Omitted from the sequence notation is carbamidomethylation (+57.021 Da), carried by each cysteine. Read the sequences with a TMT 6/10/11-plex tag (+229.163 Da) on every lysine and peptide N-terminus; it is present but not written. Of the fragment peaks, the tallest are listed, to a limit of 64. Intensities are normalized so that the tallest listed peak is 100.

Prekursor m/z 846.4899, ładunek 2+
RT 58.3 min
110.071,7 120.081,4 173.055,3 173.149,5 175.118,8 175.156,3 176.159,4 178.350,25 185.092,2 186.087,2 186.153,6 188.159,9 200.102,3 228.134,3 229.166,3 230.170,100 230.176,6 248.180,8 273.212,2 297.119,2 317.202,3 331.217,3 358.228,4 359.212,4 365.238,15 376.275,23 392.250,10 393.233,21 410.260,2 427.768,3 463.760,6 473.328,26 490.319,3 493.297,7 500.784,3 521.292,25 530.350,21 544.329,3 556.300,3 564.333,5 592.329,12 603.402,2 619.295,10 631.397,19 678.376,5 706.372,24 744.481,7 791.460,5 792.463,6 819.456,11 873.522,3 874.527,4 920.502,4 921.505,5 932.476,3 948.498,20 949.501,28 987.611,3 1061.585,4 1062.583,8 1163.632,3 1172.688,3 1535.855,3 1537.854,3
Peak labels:
186.087: internal AN
200.102: internal QA
228.134: internal NL
230.170: cleaved tag
365.238: a1
376.275: y1
393.233: b1
473.328: y2
493.297: a2
521.292: b2
530.350: y3
564.333: a3
592.329: b3
631.397: y4
678.376: a4
706.372: b4
744.481: y5
791.460: a5
819.456: b5
873.522: y6
874.527: y6 iso1
920.502: a6
921.505: a6 iso1
948.498: b6
1061.585: b7
Interpretation: YQANLEITGPK
Confidence in the match: very high, 99%
Precursor error: -0.4 ppm
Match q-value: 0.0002
Measured neutral mass: 1690.965 Da

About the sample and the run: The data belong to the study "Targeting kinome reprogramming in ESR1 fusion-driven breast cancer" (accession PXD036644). Species in the dataset: Homo sapiens and Mus musculus. The sample: material: patient-derived xenograft tumor; clinical group: ER-positive breast cancer; fraction: 05. Digestion was done with trypsin. MS instrument: LTQ Orbitrap | fragmentation: HCD.